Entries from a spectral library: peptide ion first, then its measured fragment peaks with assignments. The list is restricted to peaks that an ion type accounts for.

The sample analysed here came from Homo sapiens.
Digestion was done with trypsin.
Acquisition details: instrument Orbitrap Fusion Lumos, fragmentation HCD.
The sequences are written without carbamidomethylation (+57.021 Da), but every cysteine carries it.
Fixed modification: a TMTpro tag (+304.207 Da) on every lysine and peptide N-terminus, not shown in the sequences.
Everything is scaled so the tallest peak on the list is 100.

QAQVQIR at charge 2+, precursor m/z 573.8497
158.093	23	y1-NH3
175.119	86	y1
271.177	25	y2-NH3
288.203	16	y2
299.171	5	int AQV
305.215	17	tag ion
399.235	14	y3-NH3
405.278	8	a1
416.262	11	y3
427.230	6	int AQVQ
433.274	53	b1
504.311	26	b2
515.330	11	y4
564.841	9	p-H2O(2+)
565.337	19	p-NH3(2+)
604.374	10	a3
632.369	100	b3
643.389	12	y5
703.441	12	a4
714.425	42	y6
731.438	64	b4
831.500	4	a5
859.496	68	b5
972.584	9	b6
Certainty: 0.99

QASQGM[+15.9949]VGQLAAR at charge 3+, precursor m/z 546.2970
158.092	3	y1-NH3
175.119	11	y1
186.087	5	int QG
198.087	4	int SQ-H2O
205.064	6	int GM[+15.9949]
216.098	4	int SQ
229.129	2	y2-NH3
246.156	7	y2
273.119	2	int SQG
285.156	4	int VGQ
299.171	3	int GQL
300.167	3	y3-NH3
305.214	3	tag ion
317.193	13	y3
333.123	2	int QGM[+15.9949]
370.208	2	int GQLA
405.278	2	a1
413.251	2	y4-NH3
430.277	16	y4
433.273	35	b1
476.316	4	a2
504.311	35	b2
524.964	7	p-CH4SO(3+)
541.310	3	y5-NH3
558.336	15	y5
563.348	3	a3
573.332	18	b3-H2O
591.343	24	b3
598.331	7	y6-NH3
615.357	100	y6
691.407	4	a4
697.399	2	y7-NH3
701.390	4	b4-H2O
714.425	52	y7
719.401	12	b4
758.412	3	b5-H2O
759.397	5	b5-NH3
776.422	34	b5
797.463	8	y8-CH4SO
854.484	29	y9-CH4SO
859.459	3	b6-CH4SO
861.461	5	y8
906.432	4	b6-NH3
918.482	13	y9
923.458	12	b6
982.542	4	y10-CH4SO
1069.575	2	y11-CH4SO
Certainty: 0.99

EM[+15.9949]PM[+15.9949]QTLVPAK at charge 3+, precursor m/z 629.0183
305.214	8	tag ion
310.208	16	y3(2+)
373.154	6	int PM[+15.9949]Q
434.257	8	b1
451.320	36	y1
517.296	6	b2-CH4SO
522.357	16	y2
563.282	2	b2-H2O
581.293	53	b2
619.410	100	y3
718.479	12	y4
761.382	6	b4-CH4SO
825.381	11	b4
953.440	2	b5
1036.477	5	b6-H2O
1054.486	3	b6
1103.570	2	b7-CH4SO
1167.573	2	b7
Certainty: 0.99

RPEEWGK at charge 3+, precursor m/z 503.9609
159.092	56	W immonium
231.162	13	b1(2+)
271.175	12	b2-NH3(2+)
305.214	21	tag ion
339.201	21	y3-NH3(2+)
344.210	26	b3(2+)
408.731	33	b4(2+)
451.320	28	y1
461.316	18	b1
508.342	100	y2
530.282	9	b6(2+)
670.385	32	b3-NH3
687.410	10	b3
694.421	48	y3
788.458	7	a4
799.426	43	b4-NH3
816.453	20	b4
823.463	20	y4
974.536	7	a5
1002.531	9	b5
1031.554	6	y6-H2O
1049.556	41	y6
1059.553	15	b6
Certainty: 0.98